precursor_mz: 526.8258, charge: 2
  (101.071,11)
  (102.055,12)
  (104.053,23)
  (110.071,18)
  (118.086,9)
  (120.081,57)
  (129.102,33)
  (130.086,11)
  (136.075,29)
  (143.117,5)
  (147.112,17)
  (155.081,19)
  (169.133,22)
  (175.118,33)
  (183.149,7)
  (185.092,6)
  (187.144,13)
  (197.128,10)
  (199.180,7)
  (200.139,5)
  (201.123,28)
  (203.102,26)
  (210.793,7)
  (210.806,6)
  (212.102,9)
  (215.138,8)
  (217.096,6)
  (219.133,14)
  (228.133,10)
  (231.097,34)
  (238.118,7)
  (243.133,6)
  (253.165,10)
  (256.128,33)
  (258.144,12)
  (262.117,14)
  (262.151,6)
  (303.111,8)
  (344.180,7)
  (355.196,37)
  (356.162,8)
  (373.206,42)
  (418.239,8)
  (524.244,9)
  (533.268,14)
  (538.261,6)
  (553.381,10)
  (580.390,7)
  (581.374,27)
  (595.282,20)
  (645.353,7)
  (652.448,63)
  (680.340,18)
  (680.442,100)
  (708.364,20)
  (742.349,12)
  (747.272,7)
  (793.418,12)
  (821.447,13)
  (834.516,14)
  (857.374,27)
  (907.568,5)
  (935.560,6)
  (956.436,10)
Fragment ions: y1 +V = 118.086; y2 +T = 219.133; y4 +PG = 373.206; b5 = 581.374; b6 +V = 680.442; b8 +PG = 834.516; b9 +T = 935.560; y2-H2O = 201.123; y3-H2O = 258.144; y4-H2O = 355.196; b2-NH3 = 253.165; a5 = 553.381; a6 = 652.448; a9 = 907.568; internal PGT-H2O = 238.118; internal PGT = 256.128
Proposed sequence: LRPTIVPGTV (confidence 70%)

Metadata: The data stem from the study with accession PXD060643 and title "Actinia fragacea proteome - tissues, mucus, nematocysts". Taxonomy: Actinia fragacea. Proteolytic enzyme: trypsin. The mass spectrometer used was Q Exactive HF, with HCD as the fragmentation method.